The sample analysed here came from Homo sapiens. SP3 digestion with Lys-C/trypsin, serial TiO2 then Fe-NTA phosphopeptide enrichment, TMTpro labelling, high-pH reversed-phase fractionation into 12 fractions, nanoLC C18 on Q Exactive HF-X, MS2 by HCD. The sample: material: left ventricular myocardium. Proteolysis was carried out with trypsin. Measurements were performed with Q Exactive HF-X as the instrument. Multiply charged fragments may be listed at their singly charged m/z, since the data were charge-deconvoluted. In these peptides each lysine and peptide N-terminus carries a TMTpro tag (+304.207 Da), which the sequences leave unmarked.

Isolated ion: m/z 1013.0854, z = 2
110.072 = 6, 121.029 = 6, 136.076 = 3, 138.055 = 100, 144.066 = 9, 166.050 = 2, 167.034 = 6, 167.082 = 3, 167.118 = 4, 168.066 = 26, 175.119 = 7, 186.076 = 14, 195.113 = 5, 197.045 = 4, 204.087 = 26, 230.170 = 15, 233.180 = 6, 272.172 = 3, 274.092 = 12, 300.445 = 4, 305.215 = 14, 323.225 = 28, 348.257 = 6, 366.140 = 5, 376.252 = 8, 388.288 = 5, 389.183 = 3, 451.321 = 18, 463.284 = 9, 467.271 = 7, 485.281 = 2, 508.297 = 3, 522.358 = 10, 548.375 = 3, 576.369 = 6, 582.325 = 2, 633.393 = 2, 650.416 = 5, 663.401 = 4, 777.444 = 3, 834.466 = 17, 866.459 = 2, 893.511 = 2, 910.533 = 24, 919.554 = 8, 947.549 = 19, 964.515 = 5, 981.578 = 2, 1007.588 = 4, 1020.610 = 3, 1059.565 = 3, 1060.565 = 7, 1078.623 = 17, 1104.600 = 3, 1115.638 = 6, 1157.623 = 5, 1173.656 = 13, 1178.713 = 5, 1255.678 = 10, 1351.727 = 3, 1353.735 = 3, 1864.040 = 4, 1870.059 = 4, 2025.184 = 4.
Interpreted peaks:
- 451.321: y1 +K
- 522.358: y2 +A
- 650.416: y3 +Q
- 910.533: y5 +PY
- 981.578: y6 +A
- 1078.623: y7 +P
- 376.252: b1 +A
- 463.284: b2 +S
- 576.369: b3 +I
- 663.401: b4 +S
- 777.444: b6 +GG
- 834.466: b7 +G
- 947.549: b8 +L
- 1115.638: b10 +PA
- 633.393: y3-NH3
- 893.511: y5-NH3
- 348.257: a1
- 548.375: a3
- 919.554: a8
- 389.183: PYQ internal
- 136.076: Y immonium
- 305.215: intact tag
Best match: ASISGGGLPAPYQAK
Confidence: very strong, 99%
Not ruled out: -
Modified residues: only the fixed ones
Elemental formula: C79[13C]14H151N19[15N]4O26
Calculated mass: 2024.1552 Da
Share of listed intensity explained: 33%
Bond coverage: 12 of 14
Protein match: Carbonic anhydrase 4 (CA4, P22748)
Protein positions: 98-112
Organism: Homo sapiens
Measured neutral mass: 2024.156 Da
Order not shown by the fragments: P11-Y12